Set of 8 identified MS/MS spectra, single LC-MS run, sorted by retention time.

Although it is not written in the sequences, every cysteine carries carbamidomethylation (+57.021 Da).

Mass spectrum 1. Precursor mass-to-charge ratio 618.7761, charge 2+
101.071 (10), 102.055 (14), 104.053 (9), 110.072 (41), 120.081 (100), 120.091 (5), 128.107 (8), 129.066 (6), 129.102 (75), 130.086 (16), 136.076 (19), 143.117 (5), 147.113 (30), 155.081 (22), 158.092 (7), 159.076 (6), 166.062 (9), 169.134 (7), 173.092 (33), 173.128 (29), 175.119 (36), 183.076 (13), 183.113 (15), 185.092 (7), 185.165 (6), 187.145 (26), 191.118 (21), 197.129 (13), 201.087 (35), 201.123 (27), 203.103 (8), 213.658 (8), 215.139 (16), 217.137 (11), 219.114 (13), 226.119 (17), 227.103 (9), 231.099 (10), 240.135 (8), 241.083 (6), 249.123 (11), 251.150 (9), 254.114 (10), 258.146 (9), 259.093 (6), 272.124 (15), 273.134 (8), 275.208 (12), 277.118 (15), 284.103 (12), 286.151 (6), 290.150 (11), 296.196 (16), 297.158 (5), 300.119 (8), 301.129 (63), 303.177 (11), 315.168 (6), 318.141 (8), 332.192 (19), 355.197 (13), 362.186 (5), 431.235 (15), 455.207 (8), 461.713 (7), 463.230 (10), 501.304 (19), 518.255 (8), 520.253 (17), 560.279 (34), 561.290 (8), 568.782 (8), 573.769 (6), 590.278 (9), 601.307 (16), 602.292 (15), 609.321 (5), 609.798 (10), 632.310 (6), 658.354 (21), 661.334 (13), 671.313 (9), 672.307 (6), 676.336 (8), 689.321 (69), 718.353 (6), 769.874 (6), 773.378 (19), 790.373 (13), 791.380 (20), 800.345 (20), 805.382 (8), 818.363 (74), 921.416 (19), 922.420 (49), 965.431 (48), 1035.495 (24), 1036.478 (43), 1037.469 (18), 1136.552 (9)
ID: EAAFEEEQQR
Posterior probability: 99%
Other candidates: nothing close
Mods: none | Theoretical neutral mass: 1235.5418 Da | Mass error: -3.4 ppm | Backbone bonds with an ion: 8 of 9 | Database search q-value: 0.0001
Peak identities:
| m/z | ion |
|---|---|
| 101.071 | imm Q |
| 102.055 | a1 |
| 120.081 | imm F |
| 158.092 | y1-NH3 |
| 173.092 | a2 |
| 175.119 | y1 |
| 183.076 | b2-H2O |
| 201.087 | b2 |
| 254.114 | b3-H2O |
| 272.124 | b3 |
| 286.151 | y2-NH3 |
| 290.150 | int AAF |
| 303.177 | y2 |
| 431.235 | y3 |
| 560.279 | y4 |
| 671.313 | y5-H2O |
| 689.321 | y5 |
| 818.363 | y6 |
| 965.431 | y7 |
| 1036.478 | y8 |

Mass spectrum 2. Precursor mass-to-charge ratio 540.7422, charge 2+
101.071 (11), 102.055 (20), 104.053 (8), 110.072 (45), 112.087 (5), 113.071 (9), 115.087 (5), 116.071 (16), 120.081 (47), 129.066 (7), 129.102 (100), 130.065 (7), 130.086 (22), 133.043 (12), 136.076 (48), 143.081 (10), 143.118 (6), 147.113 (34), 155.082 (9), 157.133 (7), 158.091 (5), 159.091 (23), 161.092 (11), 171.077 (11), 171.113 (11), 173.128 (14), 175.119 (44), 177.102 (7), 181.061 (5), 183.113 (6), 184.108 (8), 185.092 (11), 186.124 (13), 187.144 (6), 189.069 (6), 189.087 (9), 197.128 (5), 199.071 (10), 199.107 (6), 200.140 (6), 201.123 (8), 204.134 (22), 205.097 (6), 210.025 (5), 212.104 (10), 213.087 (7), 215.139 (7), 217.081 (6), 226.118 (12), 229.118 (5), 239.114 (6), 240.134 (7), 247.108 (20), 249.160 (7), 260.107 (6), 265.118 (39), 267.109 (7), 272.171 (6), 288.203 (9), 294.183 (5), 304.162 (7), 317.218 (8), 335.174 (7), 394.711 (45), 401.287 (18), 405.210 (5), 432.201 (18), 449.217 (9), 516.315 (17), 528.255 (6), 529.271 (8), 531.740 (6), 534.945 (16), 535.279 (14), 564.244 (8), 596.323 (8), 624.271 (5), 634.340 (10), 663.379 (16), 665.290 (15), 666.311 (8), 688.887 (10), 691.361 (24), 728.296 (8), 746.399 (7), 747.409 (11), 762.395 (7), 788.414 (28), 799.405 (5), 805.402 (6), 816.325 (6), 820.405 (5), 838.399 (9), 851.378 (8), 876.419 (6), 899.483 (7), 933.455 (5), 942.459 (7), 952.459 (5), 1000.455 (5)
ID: QTWTDNMGK
Posterior probability: 99%
Other candidates: nothing close
Mods: none | Theoretical neutral mass: 1079.4706 Da | Mass error: -0.7 ppm | Backbone bonds with an ion: 7 of 8 | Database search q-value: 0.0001
Peak identities:
| m/z | ion |
|---|---|
| 101.071 | a1 |
| 104.053 | imm M |
| 129.102 | y1-H2O |
| 130.086 | y1-NH3 |
| 147.113 | y1 |
| 159.091 | imm W |
| 186.124 | y2-H2O |
| 204.134 | y2 |
| 212.104 | b2-H2O |
| 213.087 | b2-NH3 |
| 335.174 | y3 |
| 449.217 | y4 |
| 531.740 | precursor-H2O^2 |
| 564.244 | y5 |
| 665.290 | y6 |
| 728.296 | b6-H2O |
| 851.378 | y7 |

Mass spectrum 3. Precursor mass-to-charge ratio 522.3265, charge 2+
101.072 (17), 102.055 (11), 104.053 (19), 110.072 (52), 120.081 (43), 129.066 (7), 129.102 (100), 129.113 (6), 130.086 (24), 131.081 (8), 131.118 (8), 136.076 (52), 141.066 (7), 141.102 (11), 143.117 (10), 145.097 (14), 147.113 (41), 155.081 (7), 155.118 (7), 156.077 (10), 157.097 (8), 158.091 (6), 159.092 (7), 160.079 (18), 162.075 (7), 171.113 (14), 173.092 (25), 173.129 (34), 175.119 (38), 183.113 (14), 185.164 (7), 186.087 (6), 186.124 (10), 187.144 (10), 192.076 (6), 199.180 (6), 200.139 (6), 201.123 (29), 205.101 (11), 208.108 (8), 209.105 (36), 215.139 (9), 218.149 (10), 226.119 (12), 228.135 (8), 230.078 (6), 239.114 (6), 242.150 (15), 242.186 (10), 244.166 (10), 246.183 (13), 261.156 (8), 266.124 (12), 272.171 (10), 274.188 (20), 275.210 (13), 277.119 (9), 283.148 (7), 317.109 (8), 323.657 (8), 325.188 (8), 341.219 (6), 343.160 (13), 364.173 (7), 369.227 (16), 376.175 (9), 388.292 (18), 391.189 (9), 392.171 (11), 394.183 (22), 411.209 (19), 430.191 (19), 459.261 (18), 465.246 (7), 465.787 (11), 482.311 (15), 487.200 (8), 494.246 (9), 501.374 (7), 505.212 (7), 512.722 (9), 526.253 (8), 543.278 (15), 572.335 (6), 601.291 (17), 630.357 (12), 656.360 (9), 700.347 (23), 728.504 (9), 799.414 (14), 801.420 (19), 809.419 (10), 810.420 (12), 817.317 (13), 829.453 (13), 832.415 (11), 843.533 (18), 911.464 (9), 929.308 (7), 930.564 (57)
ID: ISDNLILKK
Posterior probability: 99%
Other candidates: nothing close
Mods: none | Theoretical neutral mass: 1042.6386 Da | Mass error: -0.2 ppm | Backbone bonds with an ion: 8 of 8 | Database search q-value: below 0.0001
Peak identities:
| m/z | ion |
|---|---|
| 129.102 | y1-H2O |
| 130.086 | y1-NH3 |
| 147.113 | y1 |
| 173.129 | a2 |
| 183.113 | b2-H2O |
| 201.123 | b2 |
| 275.210 | y2 |
| 317.109 | int SDN |
| 341.219 | int NLI |
| 343.160 | int DNL |
| 388.292 | y3 |
| 430.191 | b4 |
| 465.787 | y8^2 |
| 501.374 | y4 |
| 526.253 | b5-NH3 |
| 543.278 | b5 |
| 656.360 | b6 |
| 728.504 | y6 |
| 843.533 | y7 |
| 930.564 | y8 |

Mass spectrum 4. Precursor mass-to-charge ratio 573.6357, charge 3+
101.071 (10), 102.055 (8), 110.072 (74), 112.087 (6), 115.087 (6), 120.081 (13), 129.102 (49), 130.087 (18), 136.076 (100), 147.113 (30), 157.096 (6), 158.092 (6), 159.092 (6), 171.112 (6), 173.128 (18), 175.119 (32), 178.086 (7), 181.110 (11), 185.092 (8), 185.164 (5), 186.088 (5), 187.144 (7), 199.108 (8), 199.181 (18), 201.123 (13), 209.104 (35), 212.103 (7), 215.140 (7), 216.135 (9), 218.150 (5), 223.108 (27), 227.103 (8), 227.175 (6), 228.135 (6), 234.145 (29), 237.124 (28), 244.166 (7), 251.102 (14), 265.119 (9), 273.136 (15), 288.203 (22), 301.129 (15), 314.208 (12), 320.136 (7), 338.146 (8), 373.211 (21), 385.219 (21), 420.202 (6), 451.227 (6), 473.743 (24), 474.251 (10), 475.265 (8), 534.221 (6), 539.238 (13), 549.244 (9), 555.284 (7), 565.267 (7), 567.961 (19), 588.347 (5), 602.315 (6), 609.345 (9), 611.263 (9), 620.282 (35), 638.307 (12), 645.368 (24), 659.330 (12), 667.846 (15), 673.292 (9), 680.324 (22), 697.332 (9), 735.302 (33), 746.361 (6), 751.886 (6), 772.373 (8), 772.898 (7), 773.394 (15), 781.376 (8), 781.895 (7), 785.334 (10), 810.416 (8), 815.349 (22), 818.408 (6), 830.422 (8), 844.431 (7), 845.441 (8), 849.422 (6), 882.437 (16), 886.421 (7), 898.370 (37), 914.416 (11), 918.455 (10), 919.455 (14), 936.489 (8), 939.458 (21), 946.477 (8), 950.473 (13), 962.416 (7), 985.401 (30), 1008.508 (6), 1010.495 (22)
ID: RLDVERPSYSNLNR
Posterior probability: 90%
Other candidates: nothing close
Mods: none | Theoretical neutral mass: 1717.8860 Da | Mass error: -0.4 ppm | Backbone bonds with an ion: 6 of 13 | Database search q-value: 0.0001
Peak identities:
| m/z | ion |
|---|---|
| 102.055 | imm E |
| 112.087 | imm R-NH3 |
| 136.076 | imm Y |
| 158.092 | y1-NH3 |
| 175.119 | y1 |
| 385.219 | b3 |
| 567.961 | precursor-NH3^3 |
| 602.315 | b10^2 |
| 659.330 | b11^2 |
| 667.846 | y11^2 |
| 772.898 | b13^2 |
| 773.394 | y13-NH3^2 |
| 781.895 | y13^2 |
| 936.489 | b8-NH3 |
| 950.473 | y8 |

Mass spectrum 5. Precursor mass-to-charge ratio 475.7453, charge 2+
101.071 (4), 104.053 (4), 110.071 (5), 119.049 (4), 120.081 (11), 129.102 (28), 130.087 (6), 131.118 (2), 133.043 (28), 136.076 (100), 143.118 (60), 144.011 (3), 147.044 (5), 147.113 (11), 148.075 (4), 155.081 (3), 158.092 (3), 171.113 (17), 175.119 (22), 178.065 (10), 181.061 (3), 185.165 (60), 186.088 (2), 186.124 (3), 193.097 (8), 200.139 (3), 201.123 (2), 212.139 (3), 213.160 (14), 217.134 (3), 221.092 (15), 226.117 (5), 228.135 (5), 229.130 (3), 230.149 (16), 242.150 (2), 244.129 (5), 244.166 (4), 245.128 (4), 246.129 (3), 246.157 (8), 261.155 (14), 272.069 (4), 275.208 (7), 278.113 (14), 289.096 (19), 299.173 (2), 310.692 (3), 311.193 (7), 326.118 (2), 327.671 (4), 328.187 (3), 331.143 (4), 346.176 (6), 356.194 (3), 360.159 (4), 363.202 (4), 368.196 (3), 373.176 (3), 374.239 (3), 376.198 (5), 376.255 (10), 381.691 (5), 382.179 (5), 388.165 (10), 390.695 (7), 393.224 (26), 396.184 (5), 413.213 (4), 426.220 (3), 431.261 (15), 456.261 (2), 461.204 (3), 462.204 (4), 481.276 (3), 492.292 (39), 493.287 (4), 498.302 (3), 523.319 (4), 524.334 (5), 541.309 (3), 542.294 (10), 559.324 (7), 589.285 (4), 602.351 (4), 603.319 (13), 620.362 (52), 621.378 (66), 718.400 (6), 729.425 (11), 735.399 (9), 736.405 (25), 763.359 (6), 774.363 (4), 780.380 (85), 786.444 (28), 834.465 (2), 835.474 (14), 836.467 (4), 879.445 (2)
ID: AVCQVFAR
Posterior probability: 99%
Other candidates: nothing close
Mods: only the fixed ones | Theoretical neutral mass: 949.4804 Da | Mass error: -4.5 ppm | Backbone bonds with an ion: 7 of 7 | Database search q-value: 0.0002
Peak identities:
| m/z | ion |
|---|---|
| 101.071 | imm Q |
| 120.081 | imm F |
| 133.043 | imm C(cam) |
| 143.118 | a2 |
| 158.092 | y1-NH3 |
| 171.113 | b2 |
| 175.119 | y1 |
| 229.130 | y2-NH3 |
| 246.157 | y2 |
| 331.143 | b3 |
| 376.198 | y3-NH3 |
| 382.179 | y6-NH3^2 |
| 388.165 | int VCQ |
| 390.695 | y6^2 |
| 393.224 | y3 |
| 492.292 | y4 |
| 603.319 | y5-NH3 |
| 763.359 | y6-NH3 |
| 780.380 | y6 |
| 879.445 | y7 |

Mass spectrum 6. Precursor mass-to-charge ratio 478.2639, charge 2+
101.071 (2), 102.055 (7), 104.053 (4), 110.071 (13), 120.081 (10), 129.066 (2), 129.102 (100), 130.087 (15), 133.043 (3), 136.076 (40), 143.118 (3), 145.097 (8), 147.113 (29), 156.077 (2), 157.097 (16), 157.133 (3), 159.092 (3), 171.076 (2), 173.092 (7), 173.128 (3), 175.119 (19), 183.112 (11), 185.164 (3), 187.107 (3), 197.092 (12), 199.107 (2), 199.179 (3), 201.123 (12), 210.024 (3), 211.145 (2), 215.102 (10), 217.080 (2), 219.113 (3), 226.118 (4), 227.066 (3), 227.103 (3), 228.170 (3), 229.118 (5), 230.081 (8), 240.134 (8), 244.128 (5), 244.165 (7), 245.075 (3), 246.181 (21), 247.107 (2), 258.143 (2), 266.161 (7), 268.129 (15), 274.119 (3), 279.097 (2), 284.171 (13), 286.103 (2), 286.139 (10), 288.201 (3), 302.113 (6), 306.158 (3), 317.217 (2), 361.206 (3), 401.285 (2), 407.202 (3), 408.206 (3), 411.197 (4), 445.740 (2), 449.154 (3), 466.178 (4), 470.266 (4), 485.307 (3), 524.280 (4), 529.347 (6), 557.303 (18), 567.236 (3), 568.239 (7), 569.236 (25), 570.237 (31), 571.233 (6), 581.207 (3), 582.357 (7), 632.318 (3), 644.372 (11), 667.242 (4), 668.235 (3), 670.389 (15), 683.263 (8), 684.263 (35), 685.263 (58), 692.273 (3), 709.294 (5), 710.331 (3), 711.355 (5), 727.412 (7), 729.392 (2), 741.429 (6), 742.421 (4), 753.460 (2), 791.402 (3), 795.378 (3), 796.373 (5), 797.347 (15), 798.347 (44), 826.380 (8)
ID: [Acetyl]-ATALSSVHK
Posterior probability: 99%
Other candidates: nothing close
Mods: acetylation on the N-terminus | Theoretical neutral mass: 954.5134 Da | Mass error: -0.2 ppm | Backbone bonds with an ion: 6 of 8 | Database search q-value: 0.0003
Peak identities:
| m/z | ion |
|---|---|
| 110.071 | imm H |
| 129.102 | y1-H2O |
| 130.087 | y1-NH3 |
| 147.113 | y1 |
| 187.107 | a2 |
| 197.092 | b2-H2O |
| 215.102 | b2 |
| 258.143 | a3 |
| 266.161 | y2-H2O |
| 268.129 | b3-H2O |
| 284.171 | y2 |
| 286.139 | b3 |
| 470.266 | y4 |
| 557.303 | y5 |
| 670.389 | y6 |
| 741.429 | y7 |
| 791.402 | b8-H2O |

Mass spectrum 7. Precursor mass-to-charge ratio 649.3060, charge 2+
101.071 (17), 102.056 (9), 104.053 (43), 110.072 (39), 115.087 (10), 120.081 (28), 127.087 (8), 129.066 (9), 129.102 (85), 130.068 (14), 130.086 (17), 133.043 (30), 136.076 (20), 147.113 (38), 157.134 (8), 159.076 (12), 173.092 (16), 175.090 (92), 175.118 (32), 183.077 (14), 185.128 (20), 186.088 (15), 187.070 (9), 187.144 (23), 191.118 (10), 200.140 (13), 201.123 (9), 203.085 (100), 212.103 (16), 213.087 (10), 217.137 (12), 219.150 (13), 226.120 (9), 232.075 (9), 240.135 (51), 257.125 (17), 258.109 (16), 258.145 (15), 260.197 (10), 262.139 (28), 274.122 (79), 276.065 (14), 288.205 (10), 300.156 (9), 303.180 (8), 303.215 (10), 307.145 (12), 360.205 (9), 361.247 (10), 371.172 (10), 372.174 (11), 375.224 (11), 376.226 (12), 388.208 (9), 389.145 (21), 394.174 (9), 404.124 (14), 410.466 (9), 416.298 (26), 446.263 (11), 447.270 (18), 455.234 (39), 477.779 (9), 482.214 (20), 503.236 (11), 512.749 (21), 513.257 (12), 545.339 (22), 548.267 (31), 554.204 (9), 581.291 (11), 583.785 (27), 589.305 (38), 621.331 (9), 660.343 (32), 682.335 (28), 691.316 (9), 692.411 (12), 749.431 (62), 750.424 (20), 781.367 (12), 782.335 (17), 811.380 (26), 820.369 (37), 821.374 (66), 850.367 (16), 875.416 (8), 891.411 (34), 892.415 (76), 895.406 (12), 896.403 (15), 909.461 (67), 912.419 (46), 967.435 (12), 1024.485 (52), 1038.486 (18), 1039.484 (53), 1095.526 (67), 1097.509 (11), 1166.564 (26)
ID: MAADCGFELRK
Posterior probability: 99%
Other candidates: nothing close
Mods: only the fixed ones | Theoretical neutral mass: 1296.5955 Da | Mass error: +1.5 ppm | Backbone bonds with an ion: 10 of 10 | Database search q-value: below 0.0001
Peak identities:
| m/z | ion |
|---|---|
| 102.056 | imm E |
| 104.053 | imm M |
| 120.081 | imm F |
| 129.102 | y1-H2O |
| 130.086 | y1-NH3 |
| 133.043 | imm C(cam) |
| 147.113 | y1 |
| 175.090 | a2 |
| 203.085 | b2 |
| 258.109 | int AAD |
| 274.122 | b3 |
| 303.215 | y2 |
| 389.145 | b4 |
| 416.298 | y3 |
| 455.234 | y7^2 |
| 512.749 | y8^2 |
| 545.339 | y4 |
| 548.267 | y9^2 |
| 583.785 | y10^2 |
| 692.411 | y5 |
| 749.431 | y6 |
| 909.461 | y7 |
| 1024.485 | y8 |
| 1095.526 | y9 |
| 1166.564 | y10 |
Likely co-fragmented peptide: CDQIDLCSCK (2+), giving b2 276.065, y2 307.145, y3 394.174, b3 404.124, y4 554.204, y7 895.406

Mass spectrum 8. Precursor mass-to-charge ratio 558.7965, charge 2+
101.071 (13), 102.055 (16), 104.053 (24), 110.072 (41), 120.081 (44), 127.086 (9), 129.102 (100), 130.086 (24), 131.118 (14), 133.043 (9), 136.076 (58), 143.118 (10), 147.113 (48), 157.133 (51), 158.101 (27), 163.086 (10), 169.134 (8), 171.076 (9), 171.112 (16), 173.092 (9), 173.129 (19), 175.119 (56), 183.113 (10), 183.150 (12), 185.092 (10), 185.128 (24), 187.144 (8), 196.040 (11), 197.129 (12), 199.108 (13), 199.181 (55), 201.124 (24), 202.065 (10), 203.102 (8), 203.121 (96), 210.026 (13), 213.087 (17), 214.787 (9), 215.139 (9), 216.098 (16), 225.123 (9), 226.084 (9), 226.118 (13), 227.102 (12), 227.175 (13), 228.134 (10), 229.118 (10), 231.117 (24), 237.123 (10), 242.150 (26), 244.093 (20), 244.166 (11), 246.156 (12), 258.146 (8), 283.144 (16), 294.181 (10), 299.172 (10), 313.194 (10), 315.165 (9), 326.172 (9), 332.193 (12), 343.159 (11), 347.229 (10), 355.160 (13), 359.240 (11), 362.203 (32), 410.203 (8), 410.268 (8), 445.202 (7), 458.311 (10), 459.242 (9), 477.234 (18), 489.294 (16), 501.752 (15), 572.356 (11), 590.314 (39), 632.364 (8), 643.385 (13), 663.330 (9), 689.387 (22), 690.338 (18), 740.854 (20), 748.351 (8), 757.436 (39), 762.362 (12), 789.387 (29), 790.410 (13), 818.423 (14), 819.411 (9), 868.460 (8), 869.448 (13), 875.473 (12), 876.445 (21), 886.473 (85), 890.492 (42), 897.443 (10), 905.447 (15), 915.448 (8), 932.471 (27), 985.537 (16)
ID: ALNEVLDSQK
Posterior probability: 99%
Other candidates: nothing close
Mods: none | Theoretical neutral mass: 1115.5823 Da | Mass error: -3.4 ppm | Backbone bonds with an ion: 7 of 9 | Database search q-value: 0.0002
Peak identities:
| m/z | ion |
|---|---|
| 101.071 | imm Q |
| 102.055 | imm E |
| 129.102 | y1-H2O |
| 130.086 | y1-NH3 |
| 147.113 | y1 |
| 157.133 | a2 |
| 185.128 | b2 |
| 258.146 | y2-NH3 |
| 299.172 | b3 |
| 362.203 | y3 |
| 410.203 | b4-H2O |
| 477.234 | y4 |
| 590.314 | y5 |
| 689.387 | y6 |
| 818.423 | y7 |
| 915.448 | y8-NH3 |
| 932.471 | y8 |

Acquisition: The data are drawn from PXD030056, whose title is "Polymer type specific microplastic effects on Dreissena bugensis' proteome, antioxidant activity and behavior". Organism: Dreissena rostriformis bugensis. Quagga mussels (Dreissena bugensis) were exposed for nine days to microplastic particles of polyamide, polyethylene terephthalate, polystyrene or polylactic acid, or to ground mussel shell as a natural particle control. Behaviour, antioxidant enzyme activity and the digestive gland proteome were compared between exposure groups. Sample details: material: digestive gland. The digest was prepared with trypsin. For these measurements the instrument was Q Exactive HF-X.